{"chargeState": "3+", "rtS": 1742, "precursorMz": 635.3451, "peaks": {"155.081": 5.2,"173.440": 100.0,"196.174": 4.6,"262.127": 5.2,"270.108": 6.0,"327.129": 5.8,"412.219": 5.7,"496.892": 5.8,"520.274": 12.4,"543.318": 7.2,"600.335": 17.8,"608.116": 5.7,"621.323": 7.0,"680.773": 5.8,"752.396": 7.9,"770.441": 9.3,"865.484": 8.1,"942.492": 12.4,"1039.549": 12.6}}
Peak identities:
270.108 → internal PGD
327.129 → internal PGDG
520.274 → y11++
543.318 → y5+
600.335 → y6+
752.396 → b6+
770.441 → y8+
865.484 → b7+
942.492 → y10+
1039.549 → y11+
ID: M[Oxidation]YKVTLIPGDGIGPEVAK - 90%
Mods: oxidation on M1
Elemental formula: C86H142N20O26S
Intensity explained: 41%
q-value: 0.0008
From protein: Isocitrate dehydrogenase NAD-dependent (icd, Q18A33)
Residues: 1-18
Protein's organism: Clostridioides difficile
Stretches of unproven order: M1-L6, G9-D10, G11-I12, P14-K18

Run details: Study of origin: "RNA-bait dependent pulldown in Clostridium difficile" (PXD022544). Species: Clostridioides difficile 630. RNA-binding proteins of Clostridium difficile strain 630 were captured from cell lysate with biotinylated bait RNAs on streptavidin beads and identified by mass spectrometry. Bait RNAs coupled to adaptor-biotin streptavidin Dynabeads M-270; lysate applied, washed, eluted with LDS sample buffer; LC-MS/MS on Orbitrap Fusion. The sample: strain: 630; material: cell lysate; extract: RNA-bait pull-down eluate (streptavidin beads). Enzyme used for proteolysis: trypsin. Note that the data were acquired on Orbitrap Fusion with HCD fragmentation.